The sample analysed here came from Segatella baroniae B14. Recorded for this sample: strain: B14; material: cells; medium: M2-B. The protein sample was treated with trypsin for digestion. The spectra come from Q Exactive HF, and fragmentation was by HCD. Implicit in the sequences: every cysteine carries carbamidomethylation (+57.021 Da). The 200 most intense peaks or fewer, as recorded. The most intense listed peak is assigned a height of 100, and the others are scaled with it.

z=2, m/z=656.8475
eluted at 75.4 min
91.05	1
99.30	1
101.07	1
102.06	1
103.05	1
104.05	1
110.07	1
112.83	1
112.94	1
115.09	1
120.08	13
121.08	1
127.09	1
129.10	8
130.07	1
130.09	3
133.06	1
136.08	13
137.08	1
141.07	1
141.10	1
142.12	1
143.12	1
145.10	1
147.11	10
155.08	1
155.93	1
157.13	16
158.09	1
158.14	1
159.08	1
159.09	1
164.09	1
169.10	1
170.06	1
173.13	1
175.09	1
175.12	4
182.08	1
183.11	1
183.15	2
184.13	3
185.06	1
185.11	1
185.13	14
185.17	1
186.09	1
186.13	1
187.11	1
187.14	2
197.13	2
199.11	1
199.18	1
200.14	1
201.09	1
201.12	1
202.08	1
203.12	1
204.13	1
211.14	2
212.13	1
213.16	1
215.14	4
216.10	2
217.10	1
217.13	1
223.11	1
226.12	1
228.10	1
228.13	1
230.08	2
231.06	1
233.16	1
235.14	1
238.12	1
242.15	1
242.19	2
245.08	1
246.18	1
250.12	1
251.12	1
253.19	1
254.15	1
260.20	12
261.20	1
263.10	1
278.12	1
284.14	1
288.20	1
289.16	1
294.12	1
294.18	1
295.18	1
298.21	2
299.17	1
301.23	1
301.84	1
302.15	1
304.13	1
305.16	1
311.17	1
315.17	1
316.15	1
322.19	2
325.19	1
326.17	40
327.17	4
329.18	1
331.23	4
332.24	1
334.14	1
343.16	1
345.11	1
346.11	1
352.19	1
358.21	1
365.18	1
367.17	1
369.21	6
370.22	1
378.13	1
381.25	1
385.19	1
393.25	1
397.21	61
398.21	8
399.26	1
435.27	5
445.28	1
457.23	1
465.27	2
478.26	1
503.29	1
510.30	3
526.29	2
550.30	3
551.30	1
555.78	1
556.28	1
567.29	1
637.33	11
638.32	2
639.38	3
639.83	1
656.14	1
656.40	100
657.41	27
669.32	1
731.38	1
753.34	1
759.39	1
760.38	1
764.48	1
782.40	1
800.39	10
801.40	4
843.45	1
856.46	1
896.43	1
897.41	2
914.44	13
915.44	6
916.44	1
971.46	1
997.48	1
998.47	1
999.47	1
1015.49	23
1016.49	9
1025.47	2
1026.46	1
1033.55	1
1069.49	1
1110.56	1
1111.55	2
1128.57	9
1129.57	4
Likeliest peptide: ALLTNYSDIFR
How sure: 0.99
Formula: C60H93N15O18; Precursor mass error: -1.4 ppm; Explained intensity: 31%; Bond coverage: 9 of 10; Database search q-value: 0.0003; Order taken from the database: A1-L2
Assigned peaks: y8 = 1015.49; a2 = 157.13; b2 = 185.13; F immonium = 120.08; y7 = 914.44; Y immonium = 136.08; y5 = 637.33; y6 = 800.39; y8 iso1 = 1016.49; y9 = 1128.57; y7 iso1 = 915.44; y3 = 435.27; y1 = 175.12; y9 iso1 = 1129.57; y6 iso1 = 801.40; y4 = 550.30; y2 = 322.19; b3 = 298.21; y7-NH3 = 897.41; y9-NH3 = 1111.55; internal LTN-H2O = 311.17; y9-H2O 2+ iso1 = 556.28; y9-H2O 2+ = 555.78; y1-NH3 = 158.09; b4 = 399.26; internal LTN = 329.18; F immonium iso1 = 121.08; y8-H2O = 997.48; b4-H2O = 381.25; y9-H2O = 1110.56; y7-H2O = 896.43; Y immonium iso1 = 137.08; internal SDI = 316.15; y7 iso2 = 916.44; y4 iso1 = 551.30; a2 iso1 = 158.14; y2-NH3 = 305.16